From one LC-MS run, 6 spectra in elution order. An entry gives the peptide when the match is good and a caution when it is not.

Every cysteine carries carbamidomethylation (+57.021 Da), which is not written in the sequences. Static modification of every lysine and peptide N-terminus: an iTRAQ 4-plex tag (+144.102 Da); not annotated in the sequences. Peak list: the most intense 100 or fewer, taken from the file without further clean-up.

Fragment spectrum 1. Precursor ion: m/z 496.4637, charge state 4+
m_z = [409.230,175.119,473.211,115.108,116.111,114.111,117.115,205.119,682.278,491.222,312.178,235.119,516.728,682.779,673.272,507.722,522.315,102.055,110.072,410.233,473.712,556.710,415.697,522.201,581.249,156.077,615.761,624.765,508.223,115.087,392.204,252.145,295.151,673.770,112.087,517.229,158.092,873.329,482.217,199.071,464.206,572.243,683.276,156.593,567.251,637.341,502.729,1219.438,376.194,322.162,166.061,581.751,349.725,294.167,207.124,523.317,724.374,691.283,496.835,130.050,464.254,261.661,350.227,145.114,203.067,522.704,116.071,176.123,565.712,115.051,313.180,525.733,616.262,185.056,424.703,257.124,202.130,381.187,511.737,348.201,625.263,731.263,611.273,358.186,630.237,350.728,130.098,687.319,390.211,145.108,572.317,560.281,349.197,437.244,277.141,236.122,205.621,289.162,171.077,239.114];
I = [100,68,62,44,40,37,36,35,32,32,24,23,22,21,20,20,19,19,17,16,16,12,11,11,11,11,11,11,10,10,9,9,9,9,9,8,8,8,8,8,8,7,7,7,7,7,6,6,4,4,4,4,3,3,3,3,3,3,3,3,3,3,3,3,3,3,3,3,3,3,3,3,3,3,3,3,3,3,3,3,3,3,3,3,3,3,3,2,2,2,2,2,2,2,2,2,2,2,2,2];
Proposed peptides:
- GSSDGRGSDS(+79.97)ESDLPHR	65%
- GSSDGRGS(+79.97)DSESDLPHR	35%
Same sequence; the site is what is uncertain.
Protein: LIM and calponin homology domains-containing protein 1 (Limch1, Q3UH68)
Fragment annotation for the leading candidate:
* 102.055 = imm. E
* 110.072 = imm. H
* 112.087 = imm. R-NH3
* 114.111 = reporter ion
* 115.108 = reporter ion
* 116.111 = reporter ion
* 117.115 = reporter ion
* 145.108 = intact tag
* 156.593 = y2^2
* 158.092 = y1-NH3
* 175.119 = y1
* 176.123 = y1+i
* 185.056 = SD-H2O internal
* 202.130 = b1
* 203.067 = SD internal
* 205.119 = y3^2
* 205.621 = y3^2+i
* 207.124 = PH-CO internal
* 235.119 = PH internal
* 236.122 = PH internal+i
* 261.661 = y4^2
* 289.162 = b2
* 294.167 = y2-H2O
* 295.151 = y2-NH3
* 312.178 = y2
* 313.180 = y2+i
* 348.201 = a3
* 358.186 = b3-H2O
* 376.194 = b3
* 381.187 = b7^2
* 392.204 = y3-NH3
* 409.230 = y3
* 410.233 = y3+i
* 415.697 = b8-H2O^2
* 424.703 = b8^2
* 473.211 = b4-H2O
* 482.217 = b9^2
* 491.222 = b4
* 516.728 = b10-H3PO4^2
* 517.229 = b10-H3PO4^2+i
* 522.315 = y4
* 523.317 = y4+i
* 556.710 = b10-H2O^2
* 565.712 = b10^2
* 581.249 = b11-H3PO4^2
* 581.751 = b11-H3PO4^2+i
* 624.765 = b12-H3PO4^2
* 625.263 = b12-H3PO4^2+i
* 630.237 = b11^2
* 637.341 = y5
* 682.278 = b13-H3PO4^2
* 682.779 = b13-H3PO4^2+i
* 683.276 = b13-H3PO4^2+2i
* 687.319 = b6-NH3
* 724.374 = y6
* 731.263 = b13^2

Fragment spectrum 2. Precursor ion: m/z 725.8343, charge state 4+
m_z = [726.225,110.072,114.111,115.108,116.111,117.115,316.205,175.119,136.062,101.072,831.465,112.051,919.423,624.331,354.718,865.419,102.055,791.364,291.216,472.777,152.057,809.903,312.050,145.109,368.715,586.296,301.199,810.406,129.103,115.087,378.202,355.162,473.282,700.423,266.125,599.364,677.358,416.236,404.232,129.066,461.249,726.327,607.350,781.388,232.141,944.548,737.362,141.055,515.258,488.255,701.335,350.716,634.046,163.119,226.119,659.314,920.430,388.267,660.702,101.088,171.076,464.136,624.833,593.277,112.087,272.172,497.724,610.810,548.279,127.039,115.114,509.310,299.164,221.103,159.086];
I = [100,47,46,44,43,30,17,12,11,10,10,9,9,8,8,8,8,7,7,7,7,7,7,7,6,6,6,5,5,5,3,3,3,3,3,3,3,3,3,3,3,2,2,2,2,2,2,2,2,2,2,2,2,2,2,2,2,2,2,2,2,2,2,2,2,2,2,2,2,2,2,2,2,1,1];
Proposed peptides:
- STQSENQHQGAQDTSDLMS(+79.97)PSKR	98%
Share of listed intensity explained: 59%
Protein: Integrator complex subunit 10 (Ints10, Q8K2A7)
Fragment annotation:
* 101.072 = imm. Q
* 102.055 = imm. E
* 110.072 = imm. H
* 112.087 = imm. R-NH3
* 114.111 = reporter ion
* 115.108 = reporter ion
* 115.114 = reporter ion
* 116.111 = reporter ion
* 117.115 = reporter ion
* 129.066 = GA internal
* 145.109 = intact tag
* 175.119 = y1
* 232.141 = b1
* 266.125 = QH internal
* 316.205 = y4^2
* 350.716 = y5-H3PO4^2
* 416.236 = y6-H3PO4^2
* 461.249 = b3
* 472.777 = y7-H3PO4^2
* 473.282 = y7-H3PO4^2+i
* 548.279 = b4
* 624.331 = y10-H3PO4^2
* 624.833 = y10-H3PO4^2+i
* 659.314 = b5-H2O
* 700.423 = y5-H3PO4
* 701.335 = precursor-H3PO4^4
* 781.388 = y13-H3PO4^2
* 791.364 = b6
* 809.903 = y14-H3PO4^2
* 810.406 = y14-H3PO4^2+i
* 831.465 = y6-H3PO4
* 919.423 = b7
* 920.430 = b7+i
* 944.548 = y7-H3PO4

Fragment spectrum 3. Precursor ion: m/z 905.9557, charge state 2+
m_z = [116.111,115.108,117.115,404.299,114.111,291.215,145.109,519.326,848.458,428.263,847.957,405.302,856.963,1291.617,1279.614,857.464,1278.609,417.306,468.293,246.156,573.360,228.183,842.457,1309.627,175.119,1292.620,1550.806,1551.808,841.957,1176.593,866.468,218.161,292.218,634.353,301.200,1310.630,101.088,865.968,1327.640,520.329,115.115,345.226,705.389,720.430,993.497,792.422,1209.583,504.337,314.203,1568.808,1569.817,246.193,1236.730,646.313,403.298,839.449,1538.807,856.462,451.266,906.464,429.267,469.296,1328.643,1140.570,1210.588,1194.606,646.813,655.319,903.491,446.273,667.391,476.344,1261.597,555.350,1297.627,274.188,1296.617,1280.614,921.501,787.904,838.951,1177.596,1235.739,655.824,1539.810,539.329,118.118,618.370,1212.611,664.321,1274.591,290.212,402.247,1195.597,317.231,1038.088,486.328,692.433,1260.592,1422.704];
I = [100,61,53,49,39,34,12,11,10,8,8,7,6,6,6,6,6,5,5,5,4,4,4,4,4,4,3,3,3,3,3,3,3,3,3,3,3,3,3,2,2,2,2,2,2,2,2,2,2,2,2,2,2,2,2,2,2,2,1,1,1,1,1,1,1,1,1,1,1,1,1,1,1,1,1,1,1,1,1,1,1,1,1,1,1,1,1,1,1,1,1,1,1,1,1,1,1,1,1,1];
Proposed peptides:
- KSS(+79.97)FSNSADDIK	95%
Share of listed intensity explained: 74%
Protein: Chromobox protein homolog 5 (Cbx5, Q61686)
Fragment annotation:
* 114.111 = reporter ion
* 115.108 = reporter ion
* 115.115 = reporter ion
* 116.111 = reporter ion
* 117.115 = reporter ion
* 118.118 = reporter ion+i
* 145.109 = intact tag
* 274.188 = y1-NH3
* 291.215 = y1
* 292.218 = y1+i
* 404.299 = y2
* 405.302 = y2+i
* 417.306 = b1
* 476.344 = a2
* 486.328 = b2-H2O
* 504.337 = b2
* 519.326 = y3
* 520.329 = y3+i
* 573.360 = b3-H3PO4
* 634.353 = y4
* 655.319 = b10-H3PO4^2
* 655.824 = b10-H3PO4^2+i
* 705.389 = y5
* 720.430 = b4-H3PO4
* 792.422 = y6
* 856.963 = precursor-H3PO4^2
* 857.464 = precursor-H3PO4^2+i
* 921.501 = b6-H3PO4
* 993.497 = y8
* 1140.570 = y9
* 1194.606 = b9-H3PO4
* 1209.583 = y10-H3PO4
* 1210.588 = y10-H3PO4+i
* 1296.617 = y11-H3PO4
* 1297.627 = y11-H3PO4+i
* 1309.627 = b10-H3PO4
* 1310.630 = b10-H3PO4+i
* 1422.704 = b11-H3PO4

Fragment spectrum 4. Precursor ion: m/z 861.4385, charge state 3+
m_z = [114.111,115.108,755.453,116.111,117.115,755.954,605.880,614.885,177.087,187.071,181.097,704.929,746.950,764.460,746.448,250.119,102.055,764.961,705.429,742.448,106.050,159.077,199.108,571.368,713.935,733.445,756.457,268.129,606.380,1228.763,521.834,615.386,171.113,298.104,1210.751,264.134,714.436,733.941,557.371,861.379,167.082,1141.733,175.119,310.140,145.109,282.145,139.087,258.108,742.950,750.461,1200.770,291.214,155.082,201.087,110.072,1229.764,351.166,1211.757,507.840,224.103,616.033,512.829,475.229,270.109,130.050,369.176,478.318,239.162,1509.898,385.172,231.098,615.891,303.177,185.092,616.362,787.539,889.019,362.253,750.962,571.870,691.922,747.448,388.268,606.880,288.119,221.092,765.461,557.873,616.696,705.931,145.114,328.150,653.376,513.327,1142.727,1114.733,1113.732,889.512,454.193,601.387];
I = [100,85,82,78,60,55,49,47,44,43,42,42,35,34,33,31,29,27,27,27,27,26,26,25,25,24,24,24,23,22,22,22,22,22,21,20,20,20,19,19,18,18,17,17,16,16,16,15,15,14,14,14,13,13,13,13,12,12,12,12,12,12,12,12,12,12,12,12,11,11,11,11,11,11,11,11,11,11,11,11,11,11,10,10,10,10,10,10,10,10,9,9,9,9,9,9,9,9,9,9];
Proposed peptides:
- ITRKPASVSPTT(+79.97)PTSPTEGEAS	40%
- ITRKPASVSPTTPTS(+79.97)PTEGEAS	30%
- ITRKPASVSPT(+79.97)TPTSPTEGEAS	15%
- ITRKPASVSPTTPT(+79.97)SPTEGEAS	10%
Same sequence; the site is what is uncertain.
Protein: Cytoplasmic dynein 1 light intermediate chain 1 (Dync1li1, Q8R1Q8)
Fragment annotation for the leading candidate:
* 102.055 = imm. E
* 106.050 = y1
* 114.111 = reporter ion
* 115.108 = reporter ion
* 116.111 = reporter ion
* 117.115 = reporter ion
* 145.109 = intact tag
* 159.077 = y2-H2O
* 177.087 = y2
* 258.108 = GEA internal
* 288.119 = y3-H2O
* 310.140 = PTE-H2O internal
* 328.150 = PTE internal
* 385.172 = PTEG internal
* 478.318 = b6^2
* 512.829 = b7-H2O^2
* 513.327 = b7-H2O^2+i
* 521.834 = b7^2
* 571.368 = b8^2
* 571.870 = b8^2+i
* 605.880 = b9-H2O^2
* 606.380 = b9-H2O^2+i
* 606.880 = b9-H2O^2+2i
* 614.885 = b9^2
* 615.386 = b9^2+i
* 615.891 = b9^2+2i
* 704.929 = b11-H2O^2
* 705.429 = b11-H2O^2+i
* 705.931 = b11-H2O^2+2i
* 713.935 = b11^2
* 714.436 = b11^2+i
* 755.453 = b12-H3PO4^2
* 755.954 = b12-H3PO4^2+i
* 756.457 = b12-H3PO4^2+2i
* 787.539 = b4
* 1113.732 = a8
* 1114.733 = a8+i
* 1141.733 = b8
* 1142.727 = b8+i
* 1200.770 = a9
* 1210.751 = b9-H2O
* 1211.757 = b9-H2O+i
* 1228.763 = b9
* 1229.764 = b9+i
* 1509.898 = b12-H3PO4

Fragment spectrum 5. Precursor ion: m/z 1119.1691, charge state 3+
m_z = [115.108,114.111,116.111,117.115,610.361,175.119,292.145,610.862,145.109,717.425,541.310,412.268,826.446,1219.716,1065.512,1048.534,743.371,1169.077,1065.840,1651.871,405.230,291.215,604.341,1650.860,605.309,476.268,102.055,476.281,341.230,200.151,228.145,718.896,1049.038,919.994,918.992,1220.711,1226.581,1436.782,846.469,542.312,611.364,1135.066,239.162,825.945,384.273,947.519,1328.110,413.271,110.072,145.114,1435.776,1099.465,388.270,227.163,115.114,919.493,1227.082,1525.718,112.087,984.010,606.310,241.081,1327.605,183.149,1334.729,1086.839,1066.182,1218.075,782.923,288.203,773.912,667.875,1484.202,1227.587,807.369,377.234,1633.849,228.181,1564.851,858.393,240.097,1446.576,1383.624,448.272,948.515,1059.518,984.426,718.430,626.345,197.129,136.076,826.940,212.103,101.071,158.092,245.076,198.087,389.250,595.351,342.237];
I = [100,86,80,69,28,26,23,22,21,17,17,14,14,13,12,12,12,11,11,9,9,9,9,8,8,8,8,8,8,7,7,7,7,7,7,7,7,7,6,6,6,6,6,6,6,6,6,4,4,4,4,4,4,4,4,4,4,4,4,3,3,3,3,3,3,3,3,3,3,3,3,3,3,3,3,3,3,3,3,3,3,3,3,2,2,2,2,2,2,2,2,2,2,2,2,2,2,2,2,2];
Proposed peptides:
- M(+15.99)LAESDDS(+79.97)GDEESVSQTDKTELQSTLR	65%
- M(+15.99)LAES(+79.97)DDSGDEESVSQTDKTELQSTLR	30%
Same sequence; the site is what is uncertain.
Protein: Oxysterol-binding protein 1 (Osbp, Q3B7Z2)
Fragment annotation for the leading candidate:
* 101.071 = imm. Q
* 102.055 = imm. E
* 112.087 = imm. R-NH3
* 114.111 = reporter ion
* 115.108 = reporter ion
* 115.114 = reporter ion
* 116.111 = reporter ion
* 117.115 = reporter ion
* 145.109 = intact tag
* 158.092 = y1-NH3
* 175.119 = y1
* 245.076 = DE internal
* 288.203 = y2
* 292.145 = b1
* 341.230 = b2-CH4SO
* 377.234 = a2
* 389.250 = y3
* 405.230 = b2
* 412.268 = b3-CH4SO
* 413.271 = b3-CH4SO+i
* 448.272 = a3
* 476.268 = b3
* 476.281 = y4
* 541.310 = b4-CH4SO
* 542.312 = b4-CH4SO+i
* 604.341 = y5
* 605.309 = b4
* 606.310 = b4+i
* 610.361 = y9^2
* 610.862 = y9^2+i
* 611.364 = y9^2+2i
* 667.875 = y10^2
* 717.425 = y6
* 718.430 = y6+i
* 743.371 = b6-CH4SO
* 773.912 = y12-NH3^2
* 807.369 = b6
* 825.945 = y13^2
* 846.469 = y7
* 858.393 = b7-CH4SO
* 918.992 = y15^2
* 919.493 = y15^2+i
* 919.994 = y15^2+2i
* 947.519 = y8
* 948.515 = y8+i
* 984.426 = y25^3
* 1219.716 = y9
* 1220.711 = y9+i
* 1327.605 = b22-H3PO4^2
* 1328.110 = b22-H3PO4^2+i
* 1334.729 = y10
* 1435.776 = y11
* 1633.849 = y13-NH3

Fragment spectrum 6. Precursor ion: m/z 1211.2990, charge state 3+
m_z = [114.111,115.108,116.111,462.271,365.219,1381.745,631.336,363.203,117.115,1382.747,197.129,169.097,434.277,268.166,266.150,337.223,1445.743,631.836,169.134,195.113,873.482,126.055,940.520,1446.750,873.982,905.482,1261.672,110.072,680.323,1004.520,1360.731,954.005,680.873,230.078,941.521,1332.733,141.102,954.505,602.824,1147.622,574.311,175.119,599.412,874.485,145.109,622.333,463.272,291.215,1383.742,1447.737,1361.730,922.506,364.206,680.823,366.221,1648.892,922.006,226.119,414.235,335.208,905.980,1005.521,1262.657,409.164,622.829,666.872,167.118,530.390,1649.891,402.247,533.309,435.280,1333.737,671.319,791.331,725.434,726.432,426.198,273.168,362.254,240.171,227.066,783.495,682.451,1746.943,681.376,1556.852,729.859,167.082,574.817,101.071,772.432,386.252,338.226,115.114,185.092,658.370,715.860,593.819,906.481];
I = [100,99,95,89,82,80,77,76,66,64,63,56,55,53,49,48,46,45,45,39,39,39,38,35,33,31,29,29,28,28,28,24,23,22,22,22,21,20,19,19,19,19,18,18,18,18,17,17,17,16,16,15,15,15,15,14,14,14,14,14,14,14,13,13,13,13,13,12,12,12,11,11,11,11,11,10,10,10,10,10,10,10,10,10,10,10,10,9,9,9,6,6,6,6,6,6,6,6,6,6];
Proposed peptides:
- KLS(+79.97)TTGSSDGGVPVAPPPAVPSSGLPASVM(+15.99)TNIR	40%
- KLSTTGS(+79.97)SDGGVPVAPPPAVPSSGLPASVM(+15.99)TNIR	15%
- KLSTT(+79.97)GSSDGGVPVAPPPAVPSSGLPASVM(+15.99)TNIR	10%
- KLSTTGSS(+79.97)DGGVPVAPPPAVPSSGLPASVM(+15.99)TNIR	10%
- other	25%
Same sequence; the site is what is uncertain.
Fragment annotation for the leading candidate:
* 114.111 = reporter ion
* 115.108 = reporter ion
* 115.114 = reporter ion
* 116.111 = reporter ion
* 117.115 = reporter ion
* 145.109 = intact tag
* 175.119 = y1
* 230.078 = DGG internal
* 266.150 = APP internal
* 268.166 = PVA internal
* 363.203 = APPP internal
* 364.206 = APPP internal+i
* 365.219 = PVAP internal
* 366.221 = PVAP internal+i
* 402.247 = y3
* 462.271 = PVAPP internal
* 463.272 = PVAPP internal+i
* 530.390 = b2
* 574.311 = b9-H3PO4^2
* 574.817 = b9-H3PO4^2+i
* 599.412 = b3-H3PO4
* 602.824 = b10-H3PO4^2
* 622.333 = y12-H2O^2
* 622.829 = y12-H2O^2+i
* 631.336 = y12^2
* 631.836 = y12^2+i
* 671.319 = b11-H2O^2
* 680.323 = b11^2
* 680.823 = b11^2+i
* 680.873 = b12-H3PO4^2
* 681.376 = b12-H3PO4^2+i
* 729.859 = b12^2
* 772.432 = y7-CH4SO
* 873.482 = y18-CH4SO^2
* 873.982 = y18-CH4SO^2+i
* 874.485 = y18-CH4SO^2+2i
* 905.482 = y18^2
* 905.980 = y18^2+i
* 906.481 = y18^2+2i
* 922.006 = y19-CH4SO^2
* 922.506 = y19-CH4SO^2+i
* 940.520 = y9-CH4SO
* 941.521 = y9-CH4SO+i
* 954.005 = y19^2
* 954.505 = y19^2+i
* 1004.520 = y9
* 1005.521 = y9+i
* 1147.622 = b9-H3PO4
* 1360.731 = b12-H3PO4
* 1361.730 = b12-H3PO4+i
* 1381.745 = y14-CH4SO
* 1382.747 = y14-CH4SO+i
* 1383.742 = y14-CH4SO+2i
* 1445.743 = y14
* 1446.750 = y14+i
* 1556.852 = b14-H3PO4

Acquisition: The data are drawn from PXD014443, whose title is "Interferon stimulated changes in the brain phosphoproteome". The sample was sourced from Mus musculus. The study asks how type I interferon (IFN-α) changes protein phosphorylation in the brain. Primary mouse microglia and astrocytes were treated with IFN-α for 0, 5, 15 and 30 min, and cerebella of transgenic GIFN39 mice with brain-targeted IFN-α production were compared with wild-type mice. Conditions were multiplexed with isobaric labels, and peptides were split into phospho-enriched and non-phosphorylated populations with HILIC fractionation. Recorded for this sample: material: primary astrocytes; extract: singly phosphorylated peptides; fraction: 2. The proteins underwent trypsin digestion. Run on Q Exactive.